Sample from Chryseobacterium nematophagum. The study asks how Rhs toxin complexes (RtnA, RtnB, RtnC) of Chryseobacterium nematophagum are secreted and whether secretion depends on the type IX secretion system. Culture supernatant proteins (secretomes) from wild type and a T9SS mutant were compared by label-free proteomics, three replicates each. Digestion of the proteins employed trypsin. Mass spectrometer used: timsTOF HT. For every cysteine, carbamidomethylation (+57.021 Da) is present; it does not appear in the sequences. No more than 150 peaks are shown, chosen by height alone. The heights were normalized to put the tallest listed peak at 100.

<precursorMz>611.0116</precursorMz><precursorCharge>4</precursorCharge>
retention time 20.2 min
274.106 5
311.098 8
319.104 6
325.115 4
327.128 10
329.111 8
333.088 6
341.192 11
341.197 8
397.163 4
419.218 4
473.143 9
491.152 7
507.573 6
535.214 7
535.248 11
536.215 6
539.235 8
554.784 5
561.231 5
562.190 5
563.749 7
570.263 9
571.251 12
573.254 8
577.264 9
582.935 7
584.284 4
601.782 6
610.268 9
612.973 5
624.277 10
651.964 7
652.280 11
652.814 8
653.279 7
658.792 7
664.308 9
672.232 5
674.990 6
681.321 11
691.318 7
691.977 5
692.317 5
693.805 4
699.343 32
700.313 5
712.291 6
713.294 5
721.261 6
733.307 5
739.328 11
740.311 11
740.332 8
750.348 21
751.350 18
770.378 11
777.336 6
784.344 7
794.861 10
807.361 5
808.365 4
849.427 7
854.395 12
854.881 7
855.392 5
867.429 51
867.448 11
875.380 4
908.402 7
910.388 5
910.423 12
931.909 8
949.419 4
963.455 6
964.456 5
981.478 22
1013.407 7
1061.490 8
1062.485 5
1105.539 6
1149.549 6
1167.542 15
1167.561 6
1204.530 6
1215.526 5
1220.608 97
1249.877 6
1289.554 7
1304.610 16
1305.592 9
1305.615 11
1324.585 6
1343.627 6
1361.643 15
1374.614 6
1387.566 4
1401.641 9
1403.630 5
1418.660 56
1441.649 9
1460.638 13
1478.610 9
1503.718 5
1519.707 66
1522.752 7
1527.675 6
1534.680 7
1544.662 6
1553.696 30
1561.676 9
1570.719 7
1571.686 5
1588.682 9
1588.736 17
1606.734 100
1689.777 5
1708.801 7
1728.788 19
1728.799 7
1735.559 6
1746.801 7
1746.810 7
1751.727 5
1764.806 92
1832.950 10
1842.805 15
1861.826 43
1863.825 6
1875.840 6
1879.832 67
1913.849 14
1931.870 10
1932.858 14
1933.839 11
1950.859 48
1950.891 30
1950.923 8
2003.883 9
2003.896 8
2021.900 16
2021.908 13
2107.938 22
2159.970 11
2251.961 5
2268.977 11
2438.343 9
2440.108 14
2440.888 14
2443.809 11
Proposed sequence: GDCSAADGTSTGGHWNPAKDDHGK (confidence 0.99)
Molecular formula: C98H145N33O39S | Monoisotopic mass: 2440.0098 Da | Precursor error: +3.1 ppm | Intensity explained: 47% | Bond coverage: 19 of 23 | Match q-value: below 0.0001 | From protein: Superoxide dismutase family protein (D1631_03185, A0A3M7TDQ3) | Position in protein: 70-93 | Species: Chryseobacterium nematophagum | Neutral mass: 2440.017 Da | Residues whose order the peaks leave open: G1-D2, H22-K24
Fragment assignments: 341.192 y3, 571.251 y5, 699.343 y6, 770.378 y7, 867.429 y8, 981.478 y9, 1167.561 y10, 584.284 y10++, 1304.610 y11, 652.814 y11++, 1361.643 y12, 681.321 y12++, 1418.660 y13, 1519.707 y14, 1606.734 y15, 854.395 y16++, 1764.806 y17, 1879.832 y18, 1950.859 y19, 2021.908 y20, 2268.977 y22, 333.088 b3, 491.152 b5, 562.190 b6, 849.427 y8-H2O, 963.455 y9-H2O, 1149.549 y10-H2O, 1343.627 y12-H2O, 1401.641 y13-NH3, 1588.736 y15-H2O, 794.861 y15-H2O++, 1689.777 y16-H2O, 1746.801 y17-H2O, 1861.826 y18-H2O, 931.909 y18-NH3++, 1932.858 y19-H2O, 2003.896 y20-H2O, 2251.961 y22-NH3, 473.143 b5-H2O, 664.308 internal PAKDDH, 964.456 y9-H2O 13C, 1305.615 y11 13C